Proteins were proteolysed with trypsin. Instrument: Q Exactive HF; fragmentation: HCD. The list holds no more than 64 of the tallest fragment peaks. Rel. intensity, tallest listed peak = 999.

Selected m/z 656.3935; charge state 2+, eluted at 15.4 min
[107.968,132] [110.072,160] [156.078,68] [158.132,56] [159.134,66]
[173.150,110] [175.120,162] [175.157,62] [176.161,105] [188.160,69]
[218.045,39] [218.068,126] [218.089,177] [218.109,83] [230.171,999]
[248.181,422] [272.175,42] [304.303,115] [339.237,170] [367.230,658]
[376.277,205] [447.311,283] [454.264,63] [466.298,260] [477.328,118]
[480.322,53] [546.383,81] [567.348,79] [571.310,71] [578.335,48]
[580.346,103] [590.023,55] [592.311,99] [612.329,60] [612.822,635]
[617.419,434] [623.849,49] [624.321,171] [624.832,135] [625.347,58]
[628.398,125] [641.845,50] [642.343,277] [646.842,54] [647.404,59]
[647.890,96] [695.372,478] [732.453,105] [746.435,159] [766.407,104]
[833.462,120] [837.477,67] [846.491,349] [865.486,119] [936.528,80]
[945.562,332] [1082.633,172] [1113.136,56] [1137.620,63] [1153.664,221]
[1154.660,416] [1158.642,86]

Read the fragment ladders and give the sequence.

Since the precursor at m/z 656.3935 has charge 2+, its neutral mass is 1310.772 Da.

y series, read from the C-terminus, starting from water plus a proton (19.018):
y1 376.277: +357.259 = K(+229.16)
y2 447.311: +71.034 = A
y3 546.383: +99.072 = V
y4 617.419: +71.036 = A
y5 732.453: +115.034 = D
y6 846.491: +114.038 = N
y7 945.562: +99.071 = V
Remainder from the last y ion to MH+: 366.22 = H with the terminal +229.16

b ladder from the N-terminus, baseline proton = 1.007:
b1 367.230: +366.223 = H with the terminal +229.16
b2 466.298: +99.068 = V
b3 580.346: +114.048 = N
b4 695.372: +115.026 = D
b5 766.407: +71.035 = A
b6 865.486: +99.079 = V
Last b ion to whole peptide (MH+, less water): 428.28 = a gap that may be A + K(+229.16) (this step gives no order)

The matching sequence is (tmt)-HVNDAVAK(tmt), which has a calculated mass of 1310.771 Da.

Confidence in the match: confident
Peaks accounted for: whole tag at 230.171; b1 at 367.230; b4 at 695.372; y4 at 617.419; y6 at 846.491; y7 at 945.562; y2 at 447.311; b2 at 466.298; y1 at 376.277; a1 at 339.237; imm(H) at 110.072; b6 at 865.486; y5 at 732.453; b5 at 766.407; b3 at 580.346; precursor-NH3++ at 647.890; y3 at 546.383; a6 at 837.477